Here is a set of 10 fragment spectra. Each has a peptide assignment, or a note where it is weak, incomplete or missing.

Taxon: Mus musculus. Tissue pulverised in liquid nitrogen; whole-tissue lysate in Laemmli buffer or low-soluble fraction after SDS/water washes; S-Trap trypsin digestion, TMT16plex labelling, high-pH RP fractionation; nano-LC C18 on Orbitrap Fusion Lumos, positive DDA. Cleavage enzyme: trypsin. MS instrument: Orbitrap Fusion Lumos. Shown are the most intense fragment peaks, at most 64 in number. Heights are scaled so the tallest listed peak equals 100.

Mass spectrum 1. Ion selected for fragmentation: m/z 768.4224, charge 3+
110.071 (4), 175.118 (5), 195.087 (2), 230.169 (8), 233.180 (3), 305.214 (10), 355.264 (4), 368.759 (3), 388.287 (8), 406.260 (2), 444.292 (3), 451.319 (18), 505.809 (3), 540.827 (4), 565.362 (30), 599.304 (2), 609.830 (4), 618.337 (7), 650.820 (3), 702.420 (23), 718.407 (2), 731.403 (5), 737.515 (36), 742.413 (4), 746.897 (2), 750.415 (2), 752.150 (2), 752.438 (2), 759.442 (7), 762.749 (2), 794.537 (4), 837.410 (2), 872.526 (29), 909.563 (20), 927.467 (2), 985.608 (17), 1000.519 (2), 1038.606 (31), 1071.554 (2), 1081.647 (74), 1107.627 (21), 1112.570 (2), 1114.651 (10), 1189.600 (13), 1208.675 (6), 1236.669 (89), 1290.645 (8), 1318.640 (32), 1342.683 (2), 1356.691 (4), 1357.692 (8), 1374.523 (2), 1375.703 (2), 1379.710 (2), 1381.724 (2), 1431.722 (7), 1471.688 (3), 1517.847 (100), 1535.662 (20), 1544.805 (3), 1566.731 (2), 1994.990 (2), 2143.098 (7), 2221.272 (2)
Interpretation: [+304.2071]-K[+304.2071]GDEC[+47.9847]ELLGHNK[+304.2071]
Assignment confidence: low, 40%
Ions assigned: 110.071 imm H; 305.214 whole tag; 451.319 y1; 565.362 y2; 650.820 b6-H2O++; 702.420 y3; 737.515 b1; 742.413 y4-NH3; 759.442 y4; 762.749 precursor-NH3+++; 794.537 b2; 872.526 y5; 909.563 b3; 985.608 y6; 1038.606 b4; 1114.651 y7; 1189.600 b5; 1290.645 a6; 1318.640 b6; 1431.722 b7; 1544.805 b8; 1566.731 y11

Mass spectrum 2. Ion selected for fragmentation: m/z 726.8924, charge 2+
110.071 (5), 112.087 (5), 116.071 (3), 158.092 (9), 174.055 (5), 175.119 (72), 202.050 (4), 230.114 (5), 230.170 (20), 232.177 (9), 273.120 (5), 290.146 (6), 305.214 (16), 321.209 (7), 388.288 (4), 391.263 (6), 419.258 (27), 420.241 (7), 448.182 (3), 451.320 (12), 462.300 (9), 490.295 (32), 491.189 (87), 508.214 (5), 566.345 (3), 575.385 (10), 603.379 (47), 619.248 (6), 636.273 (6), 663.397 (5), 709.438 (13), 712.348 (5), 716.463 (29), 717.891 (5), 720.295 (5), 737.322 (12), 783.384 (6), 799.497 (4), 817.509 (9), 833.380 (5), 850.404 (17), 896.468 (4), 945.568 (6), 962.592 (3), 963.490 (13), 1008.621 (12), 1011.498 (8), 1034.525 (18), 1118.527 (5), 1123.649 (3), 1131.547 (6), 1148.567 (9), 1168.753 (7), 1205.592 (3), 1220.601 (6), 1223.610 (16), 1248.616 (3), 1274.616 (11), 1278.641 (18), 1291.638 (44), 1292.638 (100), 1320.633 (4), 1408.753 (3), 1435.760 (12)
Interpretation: [+304.2071]-NAILTQW[+31.9898]DR
Assignment confidence: high, 90%
Modifications: a TMTpro tag on the N-terminus and dioxidation on W7
Precursor mass error: +0.6 ppm
Residues the ladder does not order: none
Ions assigned: 112.087 imm R-NH3; 158.092 y1-NH3; 175.119 y1; 230.114 TQ internal; 273.120 y2-NH3; 290.146 y2; 305.214 whole tag; 391.263 a1; 419.258 b1; 448.182 TQW[+31.9898] internal; 462.300 a2; 490.295 b2; 491.189 y3-NH3; 508.214 y3; 575.385 a3; 603.379 b3; 619.248 y4-NH3; 636.273 y4; 716.463 b4; 717.891 precursor-H2O++; 720.295 y5-NH3; 737.322 y5; 799.497 b5-H2O; 817.509 b5; 833.380 y6-NH3; 850.404 y6; 945.568 b6; 963.490 y7; 1034.525 y8

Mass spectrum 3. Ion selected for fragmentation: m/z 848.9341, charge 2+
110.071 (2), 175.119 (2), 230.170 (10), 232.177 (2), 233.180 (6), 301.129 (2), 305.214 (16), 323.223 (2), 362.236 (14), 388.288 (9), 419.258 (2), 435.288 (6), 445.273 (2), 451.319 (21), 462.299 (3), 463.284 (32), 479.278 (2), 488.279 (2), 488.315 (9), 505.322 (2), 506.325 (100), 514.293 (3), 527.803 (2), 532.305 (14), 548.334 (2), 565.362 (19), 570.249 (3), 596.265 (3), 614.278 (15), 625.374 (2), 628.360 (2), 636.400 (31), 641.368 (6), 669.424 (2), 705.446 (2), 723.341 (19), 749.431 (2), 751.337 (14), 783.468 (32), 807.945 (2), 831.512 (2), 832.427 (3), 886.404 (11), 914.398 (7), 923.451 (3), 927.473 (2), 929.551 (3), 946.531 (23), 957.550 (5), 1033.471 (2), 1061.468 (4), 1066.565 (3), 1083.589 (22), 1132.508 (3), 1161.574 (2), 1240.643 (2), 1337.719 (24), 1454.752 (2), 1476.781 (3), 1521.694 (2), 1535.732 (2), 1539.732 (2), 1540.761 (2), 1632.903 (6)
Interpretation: [+304.2071]-GTC[+47.9847]HYFANK[+304.2071]
Assignment confidence: low, 40%
Ions assigned: 110.071 imm H; 301.129 HY internal; 305.214 whole tag; 362.236 b1; 435.288 a2; 445.273 b2-H2O; 451.319 y1; 463.284 b2; 548.334 y2-NH3; 565.362 y2; 596.265 b3-H2O; 614.278 b3; 636.400 y3; 723.341 a4; 751.337 b4; 783.468 y4; 886.404 a5; 914.398 b5; 946.531 y5; 1033.471 a6; 1061.468 b6; 1066.565 y6-NH3; 1083.589 y6; 1132.508 b7

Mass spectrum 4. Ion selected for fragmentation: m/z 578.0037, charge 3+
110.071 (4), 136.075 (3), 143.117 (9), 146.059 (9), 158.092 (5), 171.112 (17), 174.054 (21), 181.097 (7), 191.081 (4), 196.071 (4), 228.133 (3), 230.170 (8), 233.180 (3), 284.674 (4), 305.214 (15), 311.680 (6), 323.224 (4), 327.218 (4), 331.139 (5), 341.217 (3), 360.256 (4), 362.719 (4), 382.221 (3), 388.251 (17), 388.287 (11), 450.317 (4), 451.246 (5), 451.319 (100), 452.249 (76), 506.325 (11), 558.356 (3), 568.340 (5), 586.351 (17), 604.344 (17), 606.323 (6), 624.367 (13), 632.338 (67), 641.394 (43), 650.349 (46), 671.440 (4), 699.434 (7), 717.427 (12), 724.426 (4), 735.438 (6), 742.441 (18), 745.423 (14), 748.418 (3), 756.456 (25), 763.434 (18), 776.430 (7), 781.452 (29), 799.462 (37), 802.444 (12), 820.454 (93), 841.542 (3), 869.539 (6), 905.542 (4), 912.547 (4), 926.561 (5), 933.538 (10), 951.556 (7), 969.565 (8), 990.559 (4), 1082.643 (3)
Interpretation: [+304.2071]-M[+15.9949]PTLGLGTW[+3.9949]K[+304.2071]
Assignment confidence: high, 90%
Modifications: a TMTpro tag on the N-terminus, oxidation on M1, oxidation to kynurenine on W9 and a TMTpro tag on K10
Precursor mass error: +0.4 ppm
Organism: Mus musculus
Residues the ladder does not order: P2-T3
Ions assigned: 143.117 LG-CO internal; 171.112 LG internal; 228.133 GLG internal; 305.214 whole tag; 341.217 LGLG internal; 362.719 y3-H2O++; 451.319 y1; 452.249 b1; 586.351 b3-CH4SO; 624.367 y2-NH3; 632.338 b3-H2O; 641.394 y2; 650.349 b3; 699.434 b4-CH4SO; 724.426 y3-H2O; 735.438 a4; 742.441 y3; 745.423 b4-H2O; 756.456 b5-CH4SO; 763.434 b4; 781.452 y4-H2O; 799.462 y4; 802.444 b5-H2O; 820.454 b5; 869.539 b6-CH4SO; 905.542 a6; 912.547 y5; 926.561 b7-CH4SO; 933.538 b6; 951.556 y6-H2O; 969.565 y6; 990.559 b7; 1082.643 y7

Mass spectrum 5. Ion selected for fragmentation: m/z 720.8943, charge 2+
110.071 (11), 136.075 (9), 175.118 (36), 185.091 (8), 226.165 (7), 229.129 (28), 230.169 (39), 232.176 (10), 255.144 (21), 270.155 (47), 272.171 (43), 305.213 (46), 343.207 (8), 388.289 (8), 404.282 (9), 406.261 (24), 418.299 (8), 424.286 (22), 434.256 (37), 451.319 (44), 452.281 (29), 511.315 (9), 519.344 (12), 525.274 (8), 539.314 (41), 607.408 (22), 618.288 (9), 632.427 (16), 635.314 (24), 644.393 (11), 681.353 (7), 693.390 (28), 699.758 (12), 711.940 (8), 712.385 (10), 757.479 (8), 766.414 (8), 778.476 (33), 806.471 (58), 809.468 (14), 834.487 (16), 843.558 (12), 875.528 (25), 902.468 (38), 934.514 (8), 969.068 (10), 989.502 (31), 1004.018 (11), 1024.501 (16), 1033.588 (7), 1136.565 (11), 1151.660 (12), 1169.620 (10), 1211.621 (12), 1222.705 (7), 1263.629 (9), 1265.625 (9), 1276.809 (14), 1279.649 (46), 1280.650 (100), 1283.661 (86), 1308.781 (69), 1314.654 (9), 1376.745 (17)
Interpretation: [+304.2071]-FSPGIP[+15.9949]SYPR
Assignment confidence: moderate, 70%
Ions assigned: 136.075 imm Y; 175.118 y1; 255.144 y2-NH3; 272.171 y2; 305.213 whole tag; 424.286 a1; 452.281 b1; 511.315 a2; 539.314 b2; 618.288 y5-NH3; 635.314 y5; 693.390 b4; 712.385 precursor-NH3++; 778.476 a5; 806.471 b5; 902.468 y8; 989.502 y9; 1169.620 b8

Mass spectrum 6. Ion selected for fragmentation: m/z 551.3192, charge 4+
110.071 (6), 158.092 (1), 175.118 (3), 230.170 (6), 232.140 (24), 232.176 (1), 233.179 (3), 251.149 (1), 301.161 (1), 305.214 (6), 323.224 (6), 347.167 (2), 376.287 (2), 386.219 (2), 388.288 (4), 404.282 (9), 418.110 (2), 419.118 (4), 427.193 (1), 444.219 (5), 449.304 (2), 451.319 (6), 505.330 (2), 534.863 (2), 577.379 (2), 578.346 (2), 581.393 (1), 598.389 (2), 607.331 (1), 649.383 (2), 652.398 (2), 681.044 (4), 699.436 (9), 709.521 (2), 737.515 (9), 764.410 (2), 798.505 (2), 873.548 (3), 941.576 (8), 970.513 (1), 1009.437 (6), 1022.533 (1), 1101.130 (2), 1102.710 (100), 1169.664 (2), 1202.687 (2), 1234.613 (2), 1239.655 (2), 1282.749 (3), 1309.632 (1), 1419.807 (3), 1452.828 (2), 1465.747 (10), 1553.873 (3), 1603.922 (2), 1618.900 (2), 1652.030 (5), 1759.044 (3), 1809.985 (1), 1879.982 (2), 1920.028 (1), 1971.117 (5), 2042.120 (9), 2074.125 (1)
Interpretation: [+304.2071]-K[+304.2071]PEC[+45.9877]TIK[+304.2071]PN[+0.9840]GR
Assignment confidence: high, 90%
Organism: Mus musculus
Ions assigned: 158.092 y1-NH3; 175.118 y1; 232.140 y2; 305.214 whole tag; 347.167 y3; 427.193 y4-NH3; 444.219 y4; 607.331 b5++; 709.521 a1; 737.515 b1; 1022.533 PEC[+45.9877]TIK[+304.2071] internal; 1239.655 y8; 1465.747 y10; 1759.044 b7; 1971.117 b9

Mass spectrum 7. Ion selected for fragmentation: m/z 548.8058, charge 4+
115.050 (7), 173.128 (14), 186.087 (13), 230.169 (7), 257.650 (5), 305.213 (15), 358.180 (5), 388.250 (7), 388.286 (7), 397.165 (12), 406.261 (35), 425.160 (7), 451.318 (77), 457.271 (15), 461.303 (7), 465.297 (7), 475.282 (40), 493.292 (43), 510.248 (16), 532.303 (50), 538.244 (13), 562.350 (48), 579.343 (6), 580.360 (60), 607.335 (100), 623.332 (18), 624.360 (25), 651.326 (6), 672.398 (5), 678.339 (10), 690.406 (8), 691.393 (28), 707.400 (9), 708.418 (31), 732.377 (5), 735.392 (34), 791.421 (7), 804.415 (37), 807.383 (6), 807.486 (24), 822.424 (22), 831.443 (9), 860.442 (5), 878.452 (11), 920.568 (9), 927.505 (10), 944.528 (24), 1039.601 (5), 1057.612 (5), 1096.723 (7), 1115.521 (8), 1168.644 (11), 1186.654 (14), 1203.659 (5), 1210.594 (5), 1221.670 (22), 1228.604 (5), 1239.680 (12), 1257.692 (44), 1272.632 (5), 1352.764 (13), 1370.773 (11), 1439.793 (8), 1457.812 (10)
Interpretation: [+304.2071]-TSGGQSLAELIVQEK[+304.2071] plus an aluminium ion in place of three protons (+23.958 Da), site not determined
Assignment confidence: high, 90%
Organism: Mus musculus
Ions assigned: 115.050 GG internal; 186.087 GQ internal; 305.213 whole tag; 406.261 b1; 425.160 SLAE[+23.9581] internal; 451.318 y1; 465.297 a2; 475.282 b2-H2O; 493.292 b2; 532.303 b3-H2O; 562.350 y2-H2O; 579.343 a4; 580.360 y2; 607.335 b4; 690.406 y3-H2O; 691.393 y3-NH3; 707.400 a5; 708.418 y3; 735.392 b5; 804.415 b6-H2O; 807.486 y4; 822.424 b6; 920.568 y5; 1168.644 y7-H2O; 1186.654 y7; 1239.680 y8-H2O; 1257.692 y8; 1272.632 b10; 1352.764 y9-H2O; 1370.773 y9; 1439.793 y10-H2O; 1457.812 y10

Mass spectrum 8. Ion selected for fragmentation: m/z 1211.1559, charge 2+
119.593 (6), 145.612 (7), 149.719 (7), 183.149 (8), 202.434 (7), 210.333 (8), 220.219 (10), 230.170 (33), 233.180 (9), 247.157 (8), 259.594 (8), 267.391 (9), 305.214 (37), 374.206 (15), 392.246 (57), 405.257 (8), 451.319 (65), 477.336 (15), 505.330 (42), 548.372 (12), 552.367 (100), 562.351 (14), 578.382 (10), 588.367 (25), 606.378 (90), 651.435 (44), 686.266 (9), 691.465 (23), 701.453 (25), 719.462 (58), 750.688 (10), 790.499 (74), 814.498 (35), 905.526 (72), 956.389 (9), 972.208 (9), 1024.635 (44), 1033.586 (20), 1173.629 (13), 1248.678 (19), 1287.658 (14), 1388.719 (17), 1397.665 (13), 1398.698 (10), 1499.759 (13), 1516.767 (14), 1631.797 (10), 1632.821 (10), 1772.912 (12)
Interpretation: [+304.2071]-SITIAN[+0.9840]QTNC[+45.9877]PLYVTK[+304.2071]
Assignment confidence: high, 90%
Organism: Mus musculus
Ions assigned: 305.214 whole tag; 374.206 PLY internal; 392.246 b1; 451.319 y1; 477.336 a2; 505.330 b2; 552.367 y2; 578.382 a3; 588.367 b3-H2O; 606.378 b3; 651.435 y3; 691.465 a4; 701.453 b4-H2O; 719.462 b4; 790.499 b5; 814.498 y4; 905.526 b6; 1024.635 y6; 1033.586 b7; 1173.629 y7; 1248.678 b9; 1388.719 y9; 1397.665 b10; 1499.759 y10-NH3; 1631.797 y11

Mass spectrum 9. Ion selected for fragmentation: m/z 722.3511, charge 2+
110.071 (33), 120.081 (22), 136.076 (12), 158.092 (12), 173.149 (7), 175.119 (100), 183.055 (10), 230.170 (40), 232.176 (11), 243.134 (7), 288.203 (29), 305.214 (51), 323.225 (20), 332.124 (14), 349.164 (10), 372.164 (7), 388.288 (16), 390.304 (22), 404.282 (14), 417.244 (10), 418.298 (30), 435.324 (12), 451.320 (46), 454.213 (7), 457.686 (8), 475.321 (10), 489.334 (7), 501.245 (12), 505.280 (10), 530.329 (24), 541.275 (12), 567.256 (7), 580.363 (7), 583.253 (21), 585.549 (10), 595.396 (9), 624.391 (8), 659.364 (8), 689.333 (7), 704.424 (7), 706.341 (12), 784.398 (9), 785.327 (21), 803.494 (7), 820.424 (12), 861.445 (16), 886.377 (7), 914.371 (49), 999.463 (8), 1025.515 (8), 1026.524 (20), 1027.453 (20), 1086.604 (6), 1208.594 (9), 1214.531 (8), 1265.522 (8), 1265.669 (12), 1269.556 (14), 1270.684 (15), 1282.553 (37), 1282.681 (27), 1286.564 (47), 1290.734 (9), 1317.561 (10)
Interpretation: [+304.2071]-C[+45.9877]EW[+15.9949]ELLER
Assignment confidence: low, 40%
Ions assigned: 158.092 y1-NH3; 175.119 y1; 305.214 whole tag; 417.244 y3; 454.213 b1; 530.329 y4; 583.253 b2; 785.327 b3; 861.445 y6; 886.377 a4; 914.371 b4; 999.463 a5; 1027.453 b5

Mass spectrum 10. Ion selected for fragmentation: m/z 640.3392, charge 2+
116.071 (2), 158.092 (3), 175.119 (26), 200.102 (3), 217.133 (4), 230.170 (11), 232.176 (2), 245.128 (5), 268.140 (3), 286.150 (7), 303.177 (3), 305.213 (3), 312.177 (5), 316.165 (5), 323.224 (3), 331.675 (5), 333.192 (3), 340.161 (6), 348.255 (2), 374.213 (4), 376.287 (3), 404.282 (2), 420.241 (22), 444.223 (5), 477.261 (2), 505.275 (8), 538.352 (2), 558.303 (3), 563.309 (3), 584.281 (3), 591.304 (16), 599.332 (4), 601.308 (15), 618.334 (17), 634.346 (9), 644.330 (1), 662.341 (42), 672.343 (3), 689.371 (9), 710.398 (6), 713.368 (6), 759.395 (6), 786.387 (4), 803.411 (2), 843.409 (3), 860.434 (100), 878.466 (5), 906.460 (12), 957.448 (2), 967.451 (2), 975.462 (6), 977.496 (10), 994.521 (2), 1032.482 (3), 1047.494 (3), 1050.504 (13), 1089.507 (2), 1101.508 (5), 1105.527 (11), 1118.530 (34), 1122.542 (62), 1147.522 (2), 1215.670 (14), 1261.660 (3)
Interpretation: [+304.2071]-N[+0.9840]GNAPFAQR
Assignment confidence: very high, 99%
Modifications: a TMTpro tag on the N-terminus and deamidation on N1
Precursor mass error: -0.2 ppm
Organism: Mus musculus
Residues the ladder does not order: none
Ions assigned: 158.092 y1-NH3; 175.119 y1; 200.102 AQ internal; 217.133 PF-CO internal; 245.128 PF internal; 286.150 y2-NH3; 303.177 y2; 305.213 whole tag; 316.165 APF internal; 340.161 GNAP internal; 374.213 y3; 420.241 b1; 444.223 PFAQ internal; 477.261 b2; 563.309 a3; 591.304 b3; 601.308 y5-NH3; 618.334 y5; 634.346 a4; 644.330 b4-H2O; 662.341 b4; 672.343 y6-NH3; 689.371 y6; 759.395 b5; 786.387 y7-NH3; 803.411 y7; 843.409 y8-NH3; 860.434 y8; 878.466 a6; 906.460 b6; 977.496 b7